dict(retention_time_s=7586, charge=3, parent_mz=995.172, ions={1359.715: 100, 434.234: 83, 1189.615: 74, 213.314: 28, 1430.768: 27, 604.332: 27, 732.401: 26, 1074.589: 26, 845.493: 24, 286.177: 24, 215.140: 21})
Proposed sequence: TLAATMTDAATYGTALAGIDTQIQAVSTAR
Est. probability: 90%
Modified residues: none
Elemental formula: C126H211N35O46S
Calculated monoisotopic mass: 2982.4968 Da
Explained intensity: 94%
Backbone bonds with an ion: 10 of 29
Neutral mass: 2982.494 Da
Fragment annotation:
215.140: b2
286.177: b3
434.234: y4
604.332: y6
732.401: y7
845.493: y8
1074.589: y10
1189.615: y11
1359.715: y13
1430.768: y14

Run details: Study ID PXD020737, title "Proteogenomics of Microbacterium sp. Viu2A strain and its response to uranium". Species sampled: Microbacterium sp. Sample details: strain: Viu2A. Proteins were proteolysed with trypsin. Analysis was carried out on Q Exactive HF.